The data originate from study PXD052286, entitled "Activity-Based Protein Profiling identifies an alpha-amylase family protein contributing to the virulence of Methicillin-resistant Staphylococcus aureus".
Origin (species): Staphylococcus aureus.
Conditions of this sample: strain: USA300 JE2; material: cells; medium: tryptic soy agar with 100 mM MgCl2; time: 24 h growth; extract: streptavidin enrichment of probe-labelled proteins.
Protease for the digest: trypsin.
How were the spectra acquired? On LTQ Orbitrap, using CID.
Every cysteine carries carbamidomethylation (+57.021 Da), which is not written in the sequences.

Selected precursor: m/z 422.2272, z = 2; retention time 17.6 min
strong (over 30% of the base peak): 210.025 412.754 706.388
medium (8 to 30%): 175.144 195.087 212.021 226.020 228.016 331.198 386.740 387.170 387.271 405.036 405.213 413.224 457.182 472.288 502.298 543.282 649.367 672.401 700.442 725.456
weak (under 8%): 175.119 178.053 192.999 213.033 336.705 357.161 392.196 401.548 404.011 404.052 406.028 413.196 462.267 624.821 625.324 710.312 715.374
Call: HGFDVIR [99%]
PTMs: none
Formula: C38H58N12O10
Mass error: -0.0 ppm
Explained intensity: 21%
Bonds covered: 5 of 6
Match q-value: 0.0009
Observed mass: 842.440 Da
Order taken from the database: V5-I6
Peak assignments: 175.119 -> y1; 195.087 -> b2; 387.271 -> y3; 413.224 -> precursor-H2O^2; 457.182 -> b4; 502.298 -> y4; 649.367 -> y5; 706.388 -> y6